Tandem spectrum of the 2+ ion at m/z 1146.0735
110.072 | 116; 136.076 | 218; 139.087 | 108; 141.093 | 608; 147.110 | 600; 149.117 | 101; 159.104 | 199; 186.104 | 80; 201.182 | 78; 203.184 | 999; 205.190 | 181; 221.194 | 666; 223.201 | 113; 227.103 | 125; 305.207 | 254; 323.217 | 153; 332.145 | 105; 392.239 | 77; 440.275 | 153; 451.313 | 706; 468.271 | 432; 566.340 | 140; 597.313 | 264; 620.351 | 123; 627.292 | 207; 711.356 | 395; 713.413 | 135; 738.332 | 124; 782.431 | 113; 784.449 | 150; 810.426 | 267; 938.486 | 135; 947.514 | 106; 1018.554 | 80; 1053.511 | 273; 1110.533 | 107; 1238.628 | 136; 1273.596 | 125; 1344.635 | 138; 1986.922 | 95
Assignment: [+304.2054]-YENVQDGYAYAFDK[+304.2054]
Certainty: 99%
PTMs: an iTRAQ 8-plex tag on the N-terminus and an iTRAQ 8-plex tag on K14 | Error: -1.9 ppm | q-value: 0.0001 | Cleavage: one end was not made by the enzyme | Residues whose order the peaks leave open: none
Peak annotations:
- 136.08: Imm-Y
- 440.28: a1
- 451.31: y1
- 468.27: b1
- 566.34: y2
- 597.31: b2
- 711.36: b3
- 713.41: y3
- 782.43: a4
- 784.45: y4
- 810.43: b4
- 938.49: b5
- 947.51: y5
- 1018.55: y6
- 1053.51: b6
- 1110.53: b7
- 1238.63: y8
- 1273.60: b8
- 1344.64: b9

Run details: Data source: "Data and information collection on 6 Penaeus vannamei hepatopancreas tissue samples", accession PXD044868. The sample material stems from Penaeus vannamei. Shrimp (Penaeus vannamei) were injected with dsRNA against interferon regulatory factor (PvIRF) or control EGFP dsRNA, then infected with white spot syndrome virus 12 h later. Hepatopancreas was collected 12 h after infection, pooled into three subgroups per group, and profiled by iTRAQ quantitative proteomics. Sample conditions: material: hepatopancreas; treatment: white spot syndrome virus infection; time: 12 h post infection. The proteins were cleaved with trypsin. For these measurements the instrument was Q Exactive HF.